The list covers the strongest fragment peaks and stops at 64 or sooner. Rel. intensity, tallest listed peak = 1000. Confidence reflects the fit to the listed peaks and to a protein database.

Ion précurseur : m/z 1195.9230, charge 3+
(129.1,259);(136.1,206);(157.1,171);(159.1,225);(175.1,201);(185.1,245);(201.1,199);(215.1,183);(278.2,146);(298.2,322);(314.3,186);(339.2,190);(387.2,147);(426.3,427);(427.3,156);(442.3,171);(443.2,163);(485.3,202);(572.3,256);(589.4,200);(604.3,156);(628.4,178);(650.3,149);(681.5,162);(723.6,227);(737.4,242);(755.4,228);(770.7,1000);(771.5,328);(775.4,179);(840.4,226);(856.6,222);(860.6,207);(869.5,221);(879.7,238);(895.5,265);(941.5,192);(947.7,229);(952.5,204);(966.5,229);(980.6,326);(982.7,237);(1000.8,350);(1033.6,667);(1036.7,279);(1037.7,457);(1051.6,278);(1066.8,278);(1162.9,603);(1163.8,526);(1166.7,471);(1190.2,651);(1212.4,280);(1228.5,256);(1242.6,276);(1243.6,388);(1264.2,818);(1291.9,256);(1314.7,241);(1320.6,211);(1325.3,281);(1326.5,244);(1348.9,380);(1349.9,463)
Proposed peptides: {"SPLQYADICPDPSASCVTGFNQILLESHRPVQ[Deamidated]V": 0.15, "SPLQYADICPDPSASCVTGFNQILLESHRPVQV selected as M+1": 0.15, "SPLQYADICPDPSASCVTGFNQILLESHR[Deamidated]PVQV": 0.10}
Peak labels, taking the likeliest candidate:
952.5	y8+
1291.9	y11+
869.5	y15++
1349.9	y25++
185.1	b2+
298.2	b3+
426.3	b4+
589.4	b5+
775.4	b7+
572.3	b5-NH3+
157.1	a2+
1190.2	p-H2O+++
136.1	Y immonium
427.3	b4+ isotope

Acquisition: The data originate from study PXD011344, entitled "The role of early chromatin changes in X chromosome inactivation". This sample is of Mus musculus origin. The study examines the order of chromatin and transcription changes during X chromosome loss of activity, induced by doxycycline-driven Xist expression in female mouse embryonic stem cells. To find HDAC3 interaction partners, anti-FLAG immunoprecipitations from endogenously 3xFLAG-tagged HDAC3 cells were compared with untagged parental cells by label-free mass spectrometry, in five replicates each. Sample details: strain: TX1072 female embryonic stem cell line or derived clone; material: embryonic stem cell nuclear extract; extract: anti-FLAG immunoprecipitation, on-bead digest. For digestion, trypsin was used. Spectra from Orbitrap Fusion, fragmentation method HCD. Fragments were measured at unit resolution, so match them within 0.5 m/z.